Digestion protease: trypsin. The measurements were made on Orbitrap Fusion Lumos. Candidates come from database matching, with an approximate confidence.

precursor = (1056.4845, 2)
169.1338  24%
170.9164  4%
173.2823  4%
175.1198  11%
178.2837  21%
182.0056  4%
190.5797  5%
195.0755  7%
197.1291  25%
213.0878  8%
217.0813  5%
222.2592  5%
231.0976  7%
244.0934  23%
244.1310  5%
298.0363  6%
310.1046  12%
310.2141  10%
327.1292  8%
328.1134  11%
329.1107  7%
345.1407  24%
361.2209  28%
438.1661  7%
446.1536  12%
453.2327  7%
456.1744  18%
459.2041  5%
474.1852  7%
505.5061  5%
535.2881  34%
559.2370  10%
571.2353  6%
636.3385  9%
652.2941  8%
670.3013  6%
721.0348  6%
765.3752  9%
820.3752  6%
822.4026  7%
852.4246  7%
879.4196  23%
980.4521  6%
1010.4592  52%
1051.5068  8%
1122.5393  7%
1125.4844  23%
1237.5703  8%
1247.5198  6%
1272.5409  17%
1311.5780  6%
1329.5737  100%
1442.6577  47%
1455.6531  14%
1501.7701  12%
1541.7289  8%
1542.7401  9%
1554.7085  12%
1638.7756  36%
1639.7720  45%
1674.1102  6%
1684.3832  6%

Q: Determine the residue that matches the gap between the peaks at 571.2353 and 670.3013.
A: The gap is 99.0660, which matches valine (V), residue mass 99.0684.

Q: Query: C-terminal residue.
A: Arginine, i.e. R.

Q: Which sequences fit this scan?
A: ETDQPVIGFDMGGTSTDVSR (confidence 99%)

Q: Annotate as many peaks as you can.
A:
m/z 169.1338: int(PV-28)
m/z 175.1198: y1
m/z 197.1291: int(PV)
m/z 213.0878: b2-18
m/z 217.0813: int(TD)
m/z 231.0976: b2
m/z 244.0934: int(DQ)
m/z 310.2141: int(PVI)
m/z 327.1292: int(TDQ-18)
m/z 328.1134: b3-18
m/z 345.1407: int(TDQ)
m/z 361.2209: y3
m/z 456.1744: b4-18
m/z 474.1852: b4
m/z 571.2353: b5
m/z 652.2941: b6-18
m/z 670.3013: b6
m/z 765.3752: y7
m/z 822.4026: y8
m/z 879.4196: y9
m/z 1010.4592: y10
m/z 1125.4844: y11
m/z 1272.5409: y12
m/z 1311.5780: y13-18
m/z 1329.5737: y13
m/z 1442.6577: y14
m/z 1541.7289: y15
m/z 1542.7401: y15 isotope
m/z 1638.7756: y16
m/z 1639.7720: y16 isotope

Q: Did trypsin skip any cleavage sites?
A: It has none.